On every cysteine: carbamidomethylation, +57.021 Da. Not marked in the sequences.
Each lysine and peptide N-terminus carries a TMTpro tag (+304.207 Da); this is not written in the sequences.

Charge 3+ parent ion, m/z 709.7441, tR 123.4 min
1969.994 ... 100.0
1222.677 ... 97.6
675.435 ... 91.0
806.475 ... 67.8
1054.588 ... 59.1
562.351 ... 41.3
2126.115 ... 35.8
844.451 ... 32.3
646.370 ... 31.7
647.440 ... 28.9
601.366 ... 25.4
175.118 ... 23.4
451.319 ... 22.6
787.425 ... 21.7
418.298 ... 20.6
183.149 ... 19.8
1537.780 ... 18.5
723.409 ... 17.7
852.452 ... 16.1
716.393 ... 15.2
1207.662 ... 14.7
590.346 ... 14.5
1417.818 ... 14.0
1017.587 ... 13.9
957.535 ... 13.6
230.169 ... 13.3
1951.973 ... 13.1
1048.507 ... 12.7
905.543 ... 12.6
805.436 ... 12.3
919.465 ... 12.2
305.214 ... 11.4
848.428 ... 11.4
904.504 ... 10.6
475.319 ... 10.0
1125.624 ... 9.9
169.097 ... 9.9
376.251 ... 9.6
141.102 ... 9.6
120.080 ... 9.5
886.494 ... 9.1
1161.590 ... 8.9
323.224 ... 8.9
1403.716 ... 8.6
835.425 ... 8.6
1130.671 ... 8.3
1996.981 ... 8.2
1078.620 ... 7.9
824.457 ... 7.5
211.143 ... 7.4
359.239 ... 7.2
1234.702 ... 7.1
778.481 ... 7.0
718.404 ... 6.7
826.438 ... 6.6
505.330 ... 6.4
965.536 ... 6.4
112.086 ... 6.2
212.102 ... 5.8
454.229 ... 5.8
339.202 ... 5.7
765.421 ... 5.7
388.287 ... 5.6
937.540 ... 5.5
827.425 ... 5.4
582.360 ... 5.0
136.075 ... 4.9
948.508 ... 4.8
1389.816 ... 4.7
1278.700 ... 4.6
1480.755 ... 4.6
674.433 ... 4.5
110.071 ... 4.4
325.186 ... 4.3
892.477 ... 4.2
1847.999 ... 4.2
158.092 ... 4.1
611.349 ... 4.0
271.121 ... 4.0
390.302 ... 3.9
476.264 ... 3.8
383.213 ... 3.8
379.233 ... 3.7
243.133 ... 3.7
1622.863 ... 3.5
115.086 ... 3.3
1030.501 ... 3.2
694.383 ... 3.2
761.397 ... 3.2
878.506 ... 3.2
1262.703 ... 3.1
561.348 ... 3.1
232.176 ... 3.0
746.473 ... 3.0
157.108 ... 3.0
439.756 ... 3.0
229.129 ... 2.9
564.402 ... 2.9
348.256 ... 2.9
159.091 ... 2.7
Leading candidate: LSGIMVPAPIQDLEALR (prob. 99%)
PTMs: only the fixed ones
Calculated monoisotopic mass: 2126.2094 Da
Bond coverage: 14 of 16
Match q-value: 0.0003
Peak labels: 112.086 -> imm. R-NH3 | 141.102 -> int. PA-CO | 157.108 -> y_1-H2O | 158.092 -> y_1-NH3 | 169.097 -> int. PA | 175.118 -> y_1 | 183.149 -> int. PI-CO | 211.143 -> int. PI | 243.133 -> int. LE | 305.214 -> whole tag | 339.202 -> int. PIQ | 359.239 -> y_3 | 379.233 -> int. PAPI | 390.302 -> a_1 | 418.298 -> b_1 | 454.229 -> int. PIQD | 505.330 -> b_2 | 562.351 -> b_3 | 601.366 -> y_5 | 647.440 -> a_4 | 675.435 -> b_4 | 716.393 -> y_6 | 778.481 -> a_5 | 806.475 -> b_5 | 826.438 -> y_7-H2O | 827.425 -> y_7-NH3 | 844.451 -> y_7 | 905.543 -> b_6 | 957.535 -> y_8 | 1054.588 -> y_9 | 1125.624 -> y_10 | 1222.677 -> y_11

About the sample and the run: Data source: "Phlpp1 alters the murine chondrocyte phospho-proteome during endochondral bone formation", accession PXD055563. Organism: Mus musculus. Sample conditions: material: chondrocytes; extract: total protein (unenriched); fraction: 02. The digest was prepared with trypsin. Spectra were acquired on Orbitrap Fusion Lumos.